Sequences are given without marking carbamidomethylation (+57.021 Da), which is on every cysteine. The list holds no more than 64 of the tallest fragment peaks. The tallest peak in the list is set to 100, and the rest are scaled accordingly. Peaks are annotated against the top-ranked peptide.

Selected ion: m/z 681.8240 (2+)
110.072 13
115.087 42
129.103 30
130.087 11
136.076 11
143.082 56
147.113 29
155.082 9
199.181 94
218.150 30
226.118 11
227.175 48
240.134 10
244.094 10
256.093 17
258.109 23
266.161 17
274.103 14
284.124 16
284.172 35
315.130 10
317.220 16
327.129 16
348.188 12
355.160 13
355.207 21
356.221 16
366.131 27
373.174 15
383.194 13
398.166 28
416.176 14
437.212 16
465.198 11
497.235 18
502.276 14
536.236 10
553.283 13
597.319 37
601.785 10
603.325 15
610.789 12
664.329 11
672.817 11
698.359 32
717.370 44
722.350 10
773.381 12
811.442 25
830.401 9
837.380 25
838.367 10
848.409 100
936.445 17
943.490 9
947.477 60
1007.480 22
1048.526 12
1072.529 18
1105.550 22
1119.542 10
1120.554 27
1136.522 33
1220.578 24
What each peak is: 147.113 y1 +K, 284.172 y2 +H, 355.207 y3 +A, 502.276 y4 +F, 603.325 y5 +T, 717.370 y6 +N, 848.409 y7 +M, 947.477 y8 +V, 1048.526 y9 +T, 1105.550 y10 +G, 553.283 y10++, 1220.578 y11 +D, 610.789 y11++, 143.082 b2 +AA, 258.109 b3 +D, 315.130 b4 +G, 416.176 b5 +T, 129.103 y1-H2O, 130.087 y1-NH3, 266.161 y2-H2O, 830.401 y7-H2O, 601.785 y11-H2O++, 398.166 b5-H2O, 497.235 b6-H2O, 115.087 a2, 672.817 precursor-H2O++, 244.094 int. ADG, 256.093 int. DGT-H2O, 274.103 int. DGT, 373.174 int. DGTV, 110.072 imm(H)
Top hit: AADGTVMNTFAHK, strong
Modifications: none | Formula: C58H91N17O19S | Monoisotopic mass: 1361.6398 Da | Error: -4.6 ppm | Share of listed intensity explained: 52% | Bond coverage: 11 of 12 | Organism: Homo sapiens | Measured neutral mass: 1361.633 Da | Termini: one end was not made by the enzyme

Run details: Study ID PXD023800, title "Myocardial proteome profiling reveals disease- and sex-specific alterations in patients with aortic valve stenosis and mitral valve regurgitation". The analysed material came from Homo sapiens. Left ventricular myocardial biopsies from patients with aortic valve stenosis, mitral valve regurgitation and healthy donor hearts were profiled by label-free proteomics to find disease- and sex-specific protein changes. Individual samples were measured on an Orbitrap Fusion, and a pooled reference peptide mix from all groups was measured on a Q Exactive HF-X. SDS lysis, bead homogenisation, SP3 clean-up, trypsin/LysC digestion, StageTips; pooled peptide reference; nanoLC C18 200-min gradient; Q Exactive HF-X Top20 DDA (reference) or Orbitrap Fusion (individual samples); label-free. The sample: run type: pooled QC; method: Q Exactive HF-X, label-free data-dependent acquisition, unfractionated. Protease used: trypsin. The data were collected using HCD fragmentation.